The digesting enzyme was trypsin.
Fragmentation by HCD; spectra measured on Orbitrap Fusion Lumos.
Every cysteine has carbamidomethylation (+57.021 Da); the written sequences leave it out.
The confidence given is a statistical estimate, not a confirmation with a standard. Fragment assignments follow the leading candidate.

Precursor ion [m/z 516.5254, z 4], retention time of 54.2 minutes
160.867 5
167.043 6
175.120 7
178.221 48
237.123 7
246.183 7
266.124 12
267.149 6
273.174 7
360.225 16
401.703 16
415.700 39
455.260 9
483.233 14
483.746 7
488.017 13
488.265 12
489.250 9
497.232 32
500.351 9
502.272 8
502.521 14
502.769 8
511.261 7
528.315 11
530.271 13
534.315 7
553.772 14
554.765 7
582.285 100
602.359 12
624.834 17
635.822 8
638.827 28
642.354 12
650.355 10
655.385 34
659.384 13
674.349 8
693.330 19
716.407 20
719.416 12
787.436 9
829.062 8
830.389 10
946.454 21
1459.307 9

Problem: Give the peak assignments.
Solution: y2 246.183, y3 360.225, y4 602.359, y5 716.407, y6 787.436, b2 266.124, b6 693.330, b7 830.389, b7++ 415.700, b8++ 497.232, b9++ 553.772, b10++ 582.285, b11++ 638.827, b12++ 674.349

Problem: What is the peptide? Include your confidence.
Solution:
- HQAQIDHYLGLANK(+114.04)NVK, high

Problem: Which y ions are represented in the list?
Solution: y2, y3, y4, y5 and y6.